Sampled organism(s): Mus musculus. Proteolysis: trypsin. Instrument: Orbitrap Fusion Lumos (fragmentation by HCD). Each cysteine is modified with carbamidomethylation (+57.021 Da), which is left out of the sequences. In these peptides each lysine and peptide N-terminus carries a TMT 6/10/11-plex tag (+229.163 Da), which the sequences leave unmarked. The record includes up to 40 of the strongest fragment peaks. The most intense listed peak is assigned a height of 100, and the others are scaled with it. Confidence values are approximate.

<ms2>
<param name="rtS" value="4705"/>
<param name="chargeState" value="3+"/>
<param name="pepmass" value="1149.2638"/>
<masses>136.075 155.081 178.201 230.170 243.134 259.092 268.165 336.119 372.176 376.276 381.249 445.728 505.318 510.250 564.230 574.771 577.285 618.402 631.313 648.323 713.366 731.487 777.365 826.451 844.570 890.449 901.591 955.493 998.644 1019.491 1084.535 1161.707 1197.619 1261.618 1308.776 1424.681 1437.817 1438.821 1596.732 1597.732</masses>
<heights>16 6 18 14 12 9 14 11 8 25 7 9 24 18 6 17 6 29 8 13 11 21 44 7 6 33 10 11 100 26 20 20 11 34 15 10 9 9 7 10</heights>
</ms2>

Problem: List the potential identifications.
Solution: EM[Oxidation]AAELEELYGDIDALEFYPGLLLEK (very high, 99%)

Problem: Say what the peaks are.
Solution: 136.075 -> imm Y, 155.081 -> int(PG), 230.170 -> whole tag, 243.134 -> int(EL), 259.092 -> int(EE), 268.165 -> int(PGL), 336.119 -> int(YGD), 372.176 -> int(ELE), 376.276 -> y1+, 381.249 -> int(PGLL), 505.318 -> y2+, 577.285 -> b3+, 618.402 -> y3+, 648.323 -> b4+, 713.366 -> b5-CH4SO+, 731.487 -> y4+, 777.365 -> b5+, 826.451 -> b6-CH4SO+, 844.570 -> y5+, 890.449 -> b6+, 901.591 -> y6+, 955.493 -> b7-CH4SO+, 998.644 -> y7+, 1019.491 -> b7+, 1084.535 -> b8-CH4SO+, 1161.707 -> y8+, 1197.619 -> b9-CH4SO+, 1261.618 -> b9+, 1308.776 -> y9+, 1424.681 -> b10+, 1437.817 -> y10+, 1438.821 -> y10+ M+1, 1596.732 -> b12+, 1597.732 -> b12+ M+1

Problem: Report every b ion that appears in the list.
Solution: b3, b4, b5, b6, b7, b9, b10 and b12.

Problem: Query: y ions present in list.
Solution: y1, y2, y3, y4, y5, y6, y7, y8, y9 and y10.

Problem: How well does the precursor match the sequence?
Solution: Calculated m/z: 1149.2629; error: +0.8 ppm.